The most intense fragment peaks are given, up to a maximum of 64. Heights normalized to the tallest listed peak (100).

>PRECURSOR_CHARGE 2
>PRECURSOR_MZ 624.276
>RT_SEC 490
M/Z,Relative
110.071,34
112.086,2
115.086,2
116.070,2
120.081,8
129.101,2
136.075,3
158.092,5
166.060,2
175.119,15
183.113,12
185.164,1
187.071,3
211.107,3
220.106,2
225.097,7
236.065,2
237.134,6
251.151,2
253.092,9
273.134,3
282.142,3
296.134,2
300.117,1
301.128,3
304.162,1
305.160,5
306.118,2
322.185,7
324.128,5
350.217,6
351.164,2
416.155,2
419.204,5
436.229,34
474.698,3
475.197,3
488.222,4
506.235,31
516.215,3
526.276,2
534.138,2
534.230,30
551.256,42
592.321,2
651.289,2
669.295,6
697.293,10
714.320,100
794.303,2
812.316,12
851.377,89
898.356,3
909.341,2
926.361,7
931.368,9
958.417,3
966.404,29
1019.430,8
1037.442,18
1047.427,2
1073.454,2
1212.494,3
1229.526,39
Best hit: [Gln->pyro-Glu]-QVADHYDNFR [secure, 99%]
Matched intensity: 84%
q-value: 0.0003
Residues the ladder does not order: Q1-V2
Identified fragments: 714.320 -> y5, 851.377 -> y6, 551.256 -> y4, 436.229 -> y3, 110.071 -> imm(H), 506.235 -> a5, 534.230 -> b5, 966.404 -> y7, 1037.442 -> y8, 175.119 -> y1, 183.113 -> a2, 812.316 -> b7, 697.293 -> b6, 253.092 -> internal-DH, 120.081 -> imm(F), 1019.430 -> y8-H2O, 926.361 -> b8, 322.185 -> y2, 225.097 -> internal-DH-CO, 669.295 -> a6, 305.160 -> y2-NH3, 324.128 -> internal-ADH, 158.092 -> y1-NH3, 419.204 -> y3-NH3, 282.142 -> b3, 516.215 -> b5-H2O, 211.107 -> b2, 187.071 -> internal-AD, 475.197 -> y7-NH3^2+, 474.698 -> y7-H2O^2+, 301.128 -> internal-HY, 273.134 -> internal-HY-CO, 136.075 -> imm(Y), 416.155 -> internal-DHY, 794.303 -> b7-H2O, 112.086 -> imm(R-NH3), 909.341 -> b8-NH3

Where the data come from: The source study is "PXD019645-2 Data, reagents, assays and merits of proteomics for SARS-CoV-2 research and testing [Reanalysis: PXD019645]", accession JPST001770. enzyme=trypsin. Instrument for these spectra: Orbitrap Fusion Lumos.